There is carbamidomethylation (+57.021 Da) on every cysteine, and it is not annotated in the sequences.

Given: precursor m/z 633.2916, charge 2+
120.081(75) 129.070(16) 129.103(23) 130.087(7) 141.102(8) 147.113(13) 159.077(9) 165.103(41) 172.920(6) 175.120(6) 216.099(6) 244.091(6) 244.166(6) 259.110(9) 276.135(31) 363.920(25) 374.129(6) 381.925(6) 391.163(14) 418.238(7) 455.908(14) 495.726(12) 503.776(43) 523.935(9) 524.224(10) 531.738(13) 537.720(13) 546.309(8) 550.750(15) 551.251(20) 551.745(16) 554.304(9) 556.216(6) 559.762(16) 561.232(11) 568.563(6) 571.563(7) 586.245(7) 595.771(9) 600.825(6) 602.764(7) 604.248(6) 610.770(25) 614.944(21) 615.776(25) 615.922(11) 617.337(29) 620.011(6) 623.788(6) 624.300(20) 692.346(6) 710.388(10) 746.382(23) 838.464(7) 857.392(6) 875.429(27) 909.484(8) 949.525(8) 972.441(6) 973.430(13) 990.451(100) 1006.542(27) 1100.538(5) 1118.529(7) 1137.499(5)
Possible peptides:
  FQDEEAQRDK (confidence 0.99)
Formula: C52H80N16O21
Theoretical neutral mass: 1264.5684 Da
Error: +0.2 ppm
Cleavages seen: 8 of 9
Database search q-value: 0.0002
Marked peaks: 147.113 [y1], 418.238 [y3], 546.309 [y4], 617.337 [y5], 746.382 [y6], 875.429 [y7], 990.451 [y8], 495.726 [y8++], 1118.529 [y9], 559.762 [y9++], 276.135 [b2], 391.163 [b3], 129.103 [y1-H2O], 130.087 [y1-NH3], 972.441 [y8-H2O], 973.430 [y8-NH3], 550.750 [y9-H2O++], 551.251 [y9-NH3++], 259.110 [b2-NH3], 374.129 [b3-NH3], 120.081 [imm(F)]

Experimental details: For digestion, trypsin was used. Spectra were acquired by HCD fragmentation; the instrument was LTQ Orbitrap Elite.